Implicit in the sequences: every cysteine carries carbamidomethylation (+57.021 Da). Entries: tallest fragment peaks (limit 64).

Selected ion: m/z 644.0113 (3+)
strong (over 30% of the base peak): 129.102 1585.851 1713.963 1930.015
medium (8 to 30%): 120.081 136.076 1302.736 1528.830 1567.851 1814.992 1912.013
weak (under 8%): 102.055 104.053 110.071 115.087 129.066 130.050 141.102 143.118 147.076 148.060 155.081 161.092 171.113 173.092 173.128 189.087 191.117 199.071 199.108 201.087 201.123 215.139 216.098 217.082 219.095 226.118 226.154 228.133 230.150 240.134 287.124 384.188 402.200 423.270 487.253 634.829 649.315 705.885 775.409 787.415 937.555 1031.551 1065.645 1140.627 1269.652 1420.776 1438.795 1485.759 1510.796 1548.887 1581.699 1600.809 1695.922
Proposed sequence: DTKGPEIRTGLIKGSGTAE
Estimated confidence: 90%
PTMs: none
Molecular formula: C81H140N24O30
Theoretical neutral mass: 1929.0167 Da
Error: -2.4 ppm
Matched intensity: 58%
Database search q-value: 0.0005
From protein: Pyruvate kinase PKM (Pkm, P52480)
Species: Mus musculus
Identified fragments: 148.060 is y1 | 219.095 is y2 | 649.315 is y7 | 1302.736 is y13 | 1528.830 is y15 | 1585.851 is y16 | 1814.992 is y18 | 217.082 is b2 | 173.092 is b3²⁺ | 402.200 is b4 | 130.050 is y1-H2O | 201.087 is y2-H2O | 1567.851 is y16-H2O | 1695.922 is y17-H2O | 199.071 is b2-H2O | 384.188 is b4-H2O | 189.087 is a2 | 1930.015 is parent | 143.118 is int. GL-CO | 155.081 is int. GP | 171.113 is int. GL | 230.150 is int. TK | 102.055 is E immonium

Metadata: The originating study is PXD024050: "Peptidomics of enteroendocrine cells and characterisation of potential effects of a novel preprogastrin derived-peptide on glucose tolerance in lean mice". Sample organism: Mus musculus. These are peptides measured without any protease digest. MS used: Q Exactive.